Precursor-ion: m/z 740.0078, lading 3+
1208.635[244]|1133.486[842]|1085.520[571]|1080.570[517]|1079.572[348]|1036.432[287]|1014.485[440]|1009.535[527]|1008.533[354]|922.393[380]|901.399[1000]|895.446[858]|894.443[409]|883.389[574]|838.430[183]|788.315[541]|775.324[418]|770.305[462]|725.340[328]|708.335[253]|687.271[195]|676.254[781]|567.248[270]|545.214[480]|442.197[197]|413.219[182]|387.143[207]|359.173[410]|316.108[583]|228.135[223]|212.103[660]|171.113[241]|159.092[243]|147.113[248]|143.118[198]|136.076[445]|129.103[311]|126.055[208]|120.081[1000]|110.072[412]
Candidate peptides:
1. GGHFC[Carbamidomethyl]GATLIAPNFVMSAAHC[Carbamidomethyl] | very high, 99%
Calculated monoisotopic mass: 2216.9918 Da
Protein: Neutrophil elastase (ELANE, P08246)
Position in protein: 51-71
Species: Homo sapiens
Precursor neutral mass: 2217.002 Da
Order not shown by the fragments: G1-A7, S17-A18, H20-C21
Peak labels: 110.07 is immonium H; 120.08 is immonium F; 212.10 is int PN; 316.11 is y2; 359.17 is int PNF; 387.14 is y3; 442.20 is b9-18(2+); 545.21 is y5; 567.25 is y10(2+); 676.25 is y6; 687.27 is b7; 770.31 is b8-18; 775.32 is y7; 788.32 is b8; 883.39 is b9-18; 901.40 is b9; 922.39 is y8; 1014.49 is b10; 1036.43 is y9; 1085.52 is b11; 1133.49 is y10

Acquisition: The origin of the sample is Homo sapiens. The sample: material: stimulated saliva; extract: LysC and trypsin digest; method: nano-LC C18 reversed phase, Q Exactive HF, top12 DDA HCD. Fragmentation used: HCD.